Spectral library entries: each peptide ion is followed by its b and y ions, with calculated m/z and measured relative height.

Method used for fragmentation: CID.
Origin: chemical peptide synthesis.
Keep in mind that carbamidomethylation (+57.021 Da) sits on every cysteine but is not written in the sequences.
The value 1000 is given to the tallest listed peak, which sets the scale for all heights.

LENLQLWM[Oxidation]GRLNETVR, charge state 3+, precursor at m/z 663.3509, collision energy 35
```text
moz 243.1339 relInt 96 label b2
moz 252.6425 relInt 2 label y4²⁺
moz 274.1874 relInt 6 label y2
moz 309.6639 relInt 1 label y5²⁺
moz 357.1768 relInt 104 label b3
moz 366.2060 relInt 5 label y6²⁺
moz 375.2350 relInt 11 label y3
moz 444.2565 relInt 13 label y7²⁺
moz 470.2609 relInt 72 label b4
moz 472.7672 relInt 129 label y8²⁺
moz 504.2776 relInt 17 label y4
moz 546.2849 relInt 155 label y9²⁺
moz 598.3195 relInt 67 label b5
moz 618.3206 relInt 41 label y5
moz 629.3240 relInt 52 label b10²⁺
moz 639.3246 relInt 508 label y10²⁺
moz 685.8661 relInt 14 label b11²⁺
moz 695.8666 relInt 443 label y11²⁺
moz 711.4036 relInt 56 label b6
moz 731.4046 relInt 29 label y6
moz 759.8959 relInt 637 label y12²⁺
moz 807.4089 relInt 22 label b13²⁺
moz 816.4379 relInt 243 label y13²⁺
moz 873.4594 relInt 1000 label y14²⁺
moz 887.5057 relInt 6 label y7
moz 897.4828 relInt 27 label b7
moz 907.4669 relInt 13 label b15²⁺
moz 937.9807 relInt 139 label y15²⁺
moz 944.5272 relInt 50 label y8
moz 1044.5183 relInt 16 label b8
moz 1091.5626 relInt 1 label y9
moz 1101.5398 relInt 3 label b9
```

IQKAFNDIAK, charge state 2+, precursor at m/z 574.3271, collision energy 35
```text
moz 218.1499 relInt 35 label y2
moz 242.1499 relInt 282 label b2
moz 331.2340 relInt 104 label y3
moz 370.2449 relInt 66 label b3
moz 409.2138 relInt 11 label b7²⁺
moz 441.2820 relInt 146 label b4
moz 446.2609 relInt 28 label y4
moz 453.7558 relInt 368 label y8²⁺
moz 465.7558 relInt 3 label b8²⁺
moz 517.7851 relInt 136 label y9²⁺
moz 560.3038 relInt 102 label y5
moz 588.3504 relInt 31 label b5
moz 702.3933 relInt 19 label b6
moz 707.3723 relInt 373 label y6
moz 778.4094 relInt 743 label y7
moz 817.4203 relInt 133 label b7
moz 906.5043 relInt 1000 label y8
moz 930.5043 relInt 57 label b8
moz 1001.5414 relInt 73 label b9
moz 1034.5629 relInt 5 label y9
```

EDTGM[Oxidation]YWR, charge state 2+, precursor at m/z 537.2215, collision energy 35
```text
moz 175.1190 relInt 339 label y1
moz 245.0768 relInt 45 label b2
moz 336.1521 relInt 9 label y4²⁺
moz 346.1245 relInt 25 label b3
moz 361.1983 relInt 620 label y2
moz 364.6629 relInt 38 label y5²⁺
moz 403.1460 relInt 19 label b4
moz 415.1867 relInt 439 label y6²⁺
moz 472.7002 relInt 22 label y7²⁺
moz 524.2616 relInt 1000 label y3
moz 550.1813 relInt 27 label b5
moz 671.2970 relInt 129 label y4
moz 713.2447 relInt 30 label b6
moz 728.3185 relInt 242 label y5
moz 829.3661 relInt 171 label y6
moz 899.3240 relInt 47 label b7
moz 944.3931 relInt 13 label y7
```

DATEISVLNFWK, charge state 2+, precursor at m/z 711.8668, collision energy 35
```text
moz 288.1190 relInt 48 label b3
moz 333.1921 relInt 171 label y2
moz 417.1616 relInt 182 label b4
moz 447.2476 relInt 2 label y7²⁺
moz 480.2605 relInt 247 label y3
moz 530.2457 relInt 380 label b5
moz 568.3110 relInt 40 label y9²⁺
moz 594.3035 relInt 877 label y4
moz 617.2777 relInt 170 label b6
moz 618.8348 relInt 160 label y10²⁺
moz 654.3533 relInt 20 label y11²⁺
moz 707.3875 relInt 107 label y5
moz 716.3461 relInt 24 label b7
moz 806.4559 relInt 271 label y6
moz 829.4302 relInt 513 label b8
moz 893.4880 relInt 1000 label y7
moz 943.4731 relInt 119 label b9
moz 1006.5720 relInt 420 label y8
moz 1090.5415 relInt 168 label b10
moz 1135.6146 relInt 114 label y9
moz 1236.6624 relInt 14 label y10
moz 1276.6208 relInt 231 label b11
```

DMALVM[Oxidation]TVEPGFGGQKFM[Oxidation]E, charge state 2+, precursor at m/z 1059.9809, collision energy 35
```text
moz 295.0958 relInt 1 label y2
moz 318.1118 relInt 11 label b3
moz 431.1959 relInt 27 label b4
moz 442.1642 relInt 30 label y3
moz 530.2643 relInt 39 label b5
moz 557.2553 relInt 5 label y10²⁺
moz 570.2592 relInt 44 label y4
moz 671.3108 relInt 6 label y12²⁺
moz 677.2997 relInt 49 label b6
moz 698.3178 relInt 14 label y5
moz 721.8347 relInt 4 label y13²⁺
moz 755.3392 relInt 40 label y6
moz 778.3474 relInt 54 label b7
moz 795.3524 relInt 35 label y14²⁺
moz 812.3607 relInt 152 label y7
moz 839.4024 relInt 11 label b16²⁺
moz 844.8866 relInt 32 label y15²⁺
moz 877.4158 relInt 109 label b8
moz 901.4286 relInt 43 label y16²⁺
moz 912.9366 relInt 28 label b17²⁺
moz 936.9471 relInt 30 label y17²⁺
moz 959.4291 relInt 34 label y8
moz 986.4543 relInt 192 label b18²⁺
moz 1002.4674 relInt 59 label y18²⁺
moz 1006.4584 relInt 260 label b9
moz 1016.4506 relInt 53 label y9
moz 1103.5111 relInt 6 label b10
moz 1113.5034 relInt 1000 label y10
moz 1160.5326 relInt 15 label b11
moz 1242.5459 relInt 379 label y11
moz 1307.6011 relInt 61 label b12
moz 1341.6144 relInt 78 label y12
moz 1364.6224 relInt 13 label b13
moz 1421.6439 relInt 8 label b14
moz 1442.6620 relInt 116 label y13
moz 1549.7025 relInt 29 label b15
moz 1589.6974 relInt 58 label y14
moz 1677.7975 relInt 27 label b16
moz 1688.7659 relInt 18 label y15
moz 1801.8500 relInt 1 label y16
moz 1824.8658 relInt 38 label b17
moz 1872.8871 relInt 1 label y17
```

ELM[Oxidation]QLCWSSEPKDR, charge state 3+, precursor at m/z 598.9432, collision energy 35
```text
moz 175.1190 relInt 6 label y1
moz 243.1339 relInt 14 label b2
moz 258.1505 relInt 41 label y4²⁺
moz 290.1459 relInt 4 label y2
moz 322.6718 relInt 58 label y5²⁺
moz 366.1878 relInt 52 label y6²⁺
moz 390.1693 relInt 27 label b3
moz 409.7038 relInt 245 label y7²⁺
moz 418.2408 relInt 5 label y3
moz 502.7434 relInt 232 label y8²⁺
moz 515.2936 relInt 24 label y4
moz 518.2279 relInt 908 label b4
moz 582.7587 relInt 1000 label y9²⁺
moz 631.3120 relInt 17 label b5
moz 639.3008 relInt 363 label y10²⁺
moz 644.3362 relInt 6 label y5
moz 703.3301 relInt 895 label y11²⁺
moz 731.3682 relInt 8 label y6
moz 753.3418 relInt 3 label b12²⁺
moz 776.8478 relInt 171 label y12²⁺
moz 791.3427 relInt 9 label b6
moz 810.8553 relInt 12 label b13²⁺
moz 818.4003 relInt 5 label y7
moz 977.4219 relInt 1 label b7
moz 1004.4796 relInt 4 label y8
moz 1151.4860 relInt 1 label b9
moz 1164.5103 relInt 1 label y9
moz 1277.5942 relInt 1 label y10
```